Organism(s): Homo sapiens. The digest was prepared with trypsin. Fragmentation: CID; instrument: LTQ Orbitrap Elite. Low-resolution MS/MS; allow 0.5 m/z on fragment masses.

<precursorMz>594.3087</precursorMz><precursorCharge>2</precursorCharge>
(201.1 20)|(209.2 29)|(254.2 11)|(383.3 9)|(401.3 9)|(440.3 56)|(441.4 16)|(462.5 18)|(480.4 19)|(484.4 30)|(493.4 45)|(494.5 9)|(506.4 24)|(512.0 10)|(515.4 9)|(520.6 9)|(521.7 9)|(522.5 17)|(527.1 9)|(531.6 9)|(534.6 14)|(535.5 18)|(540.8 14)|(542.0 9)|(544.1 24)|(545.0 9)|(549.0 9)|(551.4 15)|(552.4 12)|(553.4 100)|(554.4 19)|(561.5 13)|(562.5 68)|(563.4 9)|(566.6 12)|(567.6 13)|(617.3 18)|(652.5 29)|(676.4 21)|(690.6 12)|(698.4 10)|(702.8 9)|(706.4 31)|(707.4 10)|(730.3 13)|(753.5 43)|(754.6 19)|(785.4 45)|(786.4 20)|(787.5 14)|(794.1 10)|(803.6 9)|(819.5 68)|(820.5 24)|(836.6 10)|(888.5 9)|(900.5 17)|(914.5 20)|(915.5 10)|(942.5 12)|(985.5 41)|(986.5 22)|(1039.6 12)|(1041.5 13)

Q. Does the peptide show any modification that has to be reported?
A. Yes, this peptide has oxidation on M4.

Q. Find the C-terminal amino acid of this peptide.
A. Residue: lysine (K).

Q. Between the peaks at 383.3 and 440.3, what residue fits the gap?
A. The residue mass of glycine (G) is 57.0, which matches the gap of 57.0.

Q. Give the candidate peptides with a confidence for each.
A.
- TGEM[Oxidation]TVLGHVK: almost certain, 99%

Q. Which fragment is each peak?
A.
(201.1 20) ?|(209.2 29) ?|(254.2 11) ?|(383.3 9) y3|(401.3 9) ?|(440.3 56) y4|(441.4 16) y4 isotope|(462.5 18) ?|(480.4 19) ?|(484.4 30) ?|(493.4 45) ?|(494.5 9) ?|(506.4 24) ?|(512.0 10) ?|(515.4 9) y9 2+|(520.6 9) ?|(521.7 9) ?|(522.5 17) ?|(527.1 9) ?|(531.6 9) ?|(534.6 14) ?|(535.5 18) ?|(540.8 14) ?|(542.0 9) ?|(544.1 24) y10 2+|(545.0 9) ?|(549.0 9) ?|(551.4 15) ?|(552.4 12) ?|(553.4 100) y5|(554.4 19) y5 isotope|(561.5 13) ?|(562.5 68) ?|(563.4 9) ?|(566.6 12) ?|(567.6 13) ?|(617.3 18) b6-H2O|(652.5 29) y6|(676.4 21) ?|(690.6 12) ?|(698.4 10) ?|(702.8 9) ?|(706.4 31) ?|(707.4 10) ?|(730.3 13) ?|(753.5 43) y7|(754.6 19) y7 isotope|(785.4 45) ?|(786.4 20) ?|(787.5 14) ?|(794.1 10) ?|(803.6 9) ?|(819.5 68) ?|(820.5 24) ?|(836.6 10) ?|(888.5 9) ?|(900.5 17) y8|(914.5 20) ?|(915.5 10) ?|(942.5 12) b9|(985.5 41) ?|(986.5 22) ?|(1039.6 12) ?|(1041.5 13) b10